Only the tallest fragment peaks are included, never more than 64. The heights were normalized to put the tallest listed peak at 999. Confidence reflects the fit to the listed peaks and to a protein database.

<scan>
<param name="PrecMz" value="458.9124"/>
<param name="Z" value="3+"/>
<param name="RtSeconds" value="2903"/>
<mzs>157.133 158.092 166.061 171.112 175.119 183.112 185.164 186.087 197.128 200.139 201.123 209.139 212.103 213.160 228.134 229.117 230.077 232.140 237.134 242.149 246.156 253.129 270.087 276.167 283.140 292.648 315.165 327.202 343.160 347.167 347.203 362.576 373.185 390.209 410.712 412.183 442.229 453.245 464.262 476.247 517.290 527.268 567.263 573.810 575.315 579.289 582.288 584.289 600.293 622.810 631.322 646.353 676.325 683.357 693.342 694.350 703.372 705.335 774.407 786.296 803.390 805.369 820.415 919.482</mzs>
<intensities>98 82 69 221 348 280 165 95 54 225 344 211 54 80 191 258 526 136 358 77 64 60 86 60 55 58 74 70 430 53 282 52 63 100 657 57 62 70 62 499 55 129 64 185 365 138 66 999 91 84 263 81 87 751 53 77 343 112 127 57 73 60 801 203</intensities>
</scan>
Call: LDNLVHVGHNTR
P(correct): 99%
PTMs: none
Error: -0.7 ppm
Explained intensity: 67%
Backbone bonds with an ion: 11 of 11
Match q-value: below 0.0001
Organism: Ruegeria pomeroyi
Observed mass: 1373.715 Da
Stretches of unproven order: none
Identified fragments:
158.092	y1-17
175.119	y1
185.164	internal-LV-28
200.139	internal-NL-28
201.123	a2
209.139	internal-VH-28
213.160	internal-LV
228.134	internal-NL
229.117	b2
230.077	internal-DN
237.134	internal-VH
276.167	y2
292.648	y5(2+)
315.165	a3
327.202	internal-NLV
343.160	b3
373.185	y3-17
390.209	y3
410.712	y7(2+)
442.229	internal-DNLV
464.262	internal-NLVH
527.268	y4
567.263	y5-17
573.810	y10(2+)
584.289	y5
622.810	y11-17(2+)
631.322	y11(2+)
683.357	y6
774.407	b7-17
803.390	y7-17
820.415	y7
919.482	y8

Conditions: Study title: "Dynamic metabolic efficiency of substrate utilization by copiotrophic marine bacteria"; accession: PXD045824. Species in the dataset: Alteromonas macleodii and Ruegeria pomeroyi DSS-3. Cleavage enzyme: trypsin. Spectra from Orbitrap Fusion.